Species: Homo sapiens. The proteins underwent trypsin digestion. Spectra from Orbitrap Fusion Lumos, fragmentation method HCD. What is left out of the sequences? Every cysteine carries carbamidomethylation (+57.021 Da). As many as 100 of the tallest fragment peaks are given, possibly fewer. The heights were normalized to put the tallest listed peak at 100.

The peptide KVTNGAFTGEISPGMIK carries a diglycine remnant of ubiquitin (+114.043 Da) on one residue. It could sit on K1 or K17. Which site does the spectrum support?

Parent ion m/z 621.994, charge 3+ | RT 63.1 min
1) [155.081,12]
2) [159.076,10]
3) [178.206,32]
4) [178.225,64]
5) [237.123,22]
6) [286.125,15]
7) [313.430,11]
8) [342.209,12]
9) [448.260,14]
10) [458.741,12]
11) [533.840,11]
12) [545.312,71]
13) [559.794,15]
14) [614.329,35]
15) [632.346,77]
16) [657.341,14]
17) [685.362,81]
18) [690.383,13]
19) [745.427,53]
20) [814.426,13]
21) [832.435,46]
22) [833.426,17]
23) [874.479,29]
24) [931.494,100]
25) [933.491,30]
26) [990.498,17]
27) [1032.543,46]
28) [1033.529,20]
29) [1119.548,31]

The site of modification is K1; the peptide is K(+114.04)VTNGAFTGEISPGMIK. Fits K1, not K17: y_6 at 632.346, b_6 at 685.362 and y_9 at 931.494.

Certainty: almost certain, 99%
Interpreted peaks: 155.081 -> internal PG, 159.076 -> internal TG, 286.125 -> internal PGM, 342.209 -> b_2, 448.260 -> y_4, 545.312 -> y_5, 614.329 -> b_5, 632.346 -> y_6, 685.362 -> b_6, 745.427 -> y_7, 814.426 -> b_7-H2O, 832.435 -> b_7, 874.479 -> y_8, 931.494 -> y_9, 933.491 -> b_8, 990.498 -> b_9, 1032.543 -> y_10, 1119.548 -> b_10